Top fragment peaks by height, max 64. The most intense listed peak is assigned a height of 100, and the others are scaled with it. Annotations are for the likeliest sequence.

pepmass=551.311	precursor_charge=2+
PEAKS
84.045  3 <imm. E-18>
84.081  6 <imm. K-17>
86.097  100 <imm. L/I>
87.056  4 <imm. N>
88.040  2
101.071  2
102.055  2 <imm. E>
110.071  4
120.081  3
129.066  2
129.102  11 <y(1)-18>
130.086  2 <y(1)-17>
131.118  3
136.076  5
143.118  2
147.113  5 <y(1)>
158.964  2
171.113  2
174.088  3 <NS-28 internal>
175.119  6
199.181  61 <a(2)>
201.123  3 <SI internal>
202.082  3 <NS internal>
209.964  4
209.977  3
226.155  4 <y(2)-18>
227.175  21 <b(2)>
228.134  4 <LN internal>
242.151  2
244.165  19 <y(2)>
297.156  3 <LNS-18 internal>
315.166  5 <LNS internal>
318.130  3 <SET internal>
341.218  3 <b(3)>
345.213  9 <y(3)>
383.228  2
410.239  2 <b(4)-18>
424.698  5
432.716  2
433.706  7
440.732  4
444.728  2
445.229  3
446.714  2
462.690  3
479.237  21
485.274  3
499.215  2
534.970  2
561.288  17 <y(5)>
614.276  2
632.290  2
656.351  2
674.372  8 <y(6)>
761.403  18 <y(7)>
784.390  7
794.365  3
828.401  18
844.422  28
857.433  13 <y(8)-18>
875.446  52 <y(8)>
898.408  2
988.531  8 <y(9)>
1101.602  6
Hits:
  LLNSISETPK: 0.99
PTMs: none
Molecular formula: C48H84N12O17
Monoisotopic mass: 1100.6077 Da
Matched intensity: 70%
Cleavages seen: 8 of 9
Source protein: ArnR1-like winged helix-turn-helix domain-containing protein (NVIE_010840, A0A060HQ51)
Location: 121-130
Taxon: Nitrososphaera viennensis
Neutral mass: 1100.607 Da
Residues whose order the peaks leave open: S6-E7

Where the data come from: Material from Nitrososphaera viennensis EN76 was analysed. Conditions of this sample: strain: EN76; material: membrane fraction; medium: freshwater medium with ammonium chloride and pyruvate; setting: continuous bioreactor culture; extract: n-dodecyl-beta-D-maltoside solubilised membrane proteins, gel bands. Proteins were subjected to digestion with trypsin. Data were collected on Q Exactive HF. The software merged each recognised isotope cluster into one peak at charge 1.